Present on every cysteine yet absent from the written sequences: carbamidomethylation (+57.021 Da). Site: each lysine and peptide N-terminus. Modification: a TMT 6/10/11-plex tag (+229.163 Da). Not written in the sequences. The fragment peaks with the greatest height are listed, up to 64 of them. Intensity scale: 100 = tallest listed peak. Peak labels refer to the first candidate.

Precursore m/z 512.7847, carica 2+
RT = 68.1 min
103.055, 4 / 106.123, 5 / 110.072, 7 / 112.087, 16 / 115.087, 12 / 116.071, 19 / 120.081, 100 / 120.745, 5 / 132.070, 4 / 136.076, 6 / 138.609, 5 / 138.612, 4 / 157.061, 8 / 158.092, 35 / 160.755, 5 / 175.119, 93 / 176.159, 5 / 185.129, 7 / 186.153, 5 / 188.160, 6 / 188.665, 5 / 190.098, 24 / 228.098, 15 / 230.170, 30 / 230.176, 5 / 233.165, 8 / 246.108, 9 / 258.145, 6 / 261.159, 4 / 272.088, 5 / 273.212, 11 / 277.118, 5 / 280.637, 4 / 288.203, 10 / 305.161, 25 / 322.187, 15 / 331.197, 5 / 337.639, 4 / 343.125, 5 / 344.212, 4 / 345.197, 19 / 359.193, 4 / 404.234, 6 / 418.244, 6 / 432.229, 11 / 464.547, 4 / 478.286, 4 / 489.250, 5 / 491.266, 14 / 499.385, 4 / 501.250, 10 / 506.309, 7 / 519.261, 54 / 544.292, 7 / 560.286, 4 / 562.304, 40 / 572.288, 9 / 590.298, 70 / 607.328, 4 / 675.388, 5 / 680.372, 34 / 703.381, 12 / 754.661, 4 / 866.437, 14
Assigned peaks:
Imm-F: 120.081
y1: 175.119
b4: 590.298
b3: 519.261
a4: 562.304
y1-17: 158.092
y6: 680.372
intact tag: 230.170
y2-17: 305.161
b1: 345.197
Imm-R-17: 112.087
int. SSA-18: 228.098
y2: 322.187
a3: 491.266
b5: 703.381
b2: 432.229
b3-18: 501.250
b4-18: 572.288
int. SSA: 246.108
int. LF-28: 233.165
y4: 506.309
int. AL: 185.129
a2: 404.234
y3-17: 418.244
a5: 675.388
int. SSAL: 359.193
int. LF: 261.159
Assignment: DSSALFR
How sure: confident
Calculated monoisotopic mass: 1023.5552 Da
Precursor error: -0.3 ppm
Matched intensity: 73%
Cleavages seen: 6 of 6
Protein match: Deoxyhypusine hydroxylase (nero, Q9V9U4)

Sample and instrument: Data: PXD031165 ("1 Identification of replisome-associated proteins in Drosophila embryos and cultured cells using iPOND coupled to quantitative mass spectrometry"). Sampled organism(s): Drosophila melanogaster. Recorded for this sample: material: whole embryos; time: 3-5 h after egg laying (post-MZT); extract: iPOND streptavidin pull-down of EdU-labelled nascent chromatin; multiplexed conditions: EdU pulse and thymidine chase replicates. Proteolysis was carried out with trypsin. Fragmentation was carried out by HCD.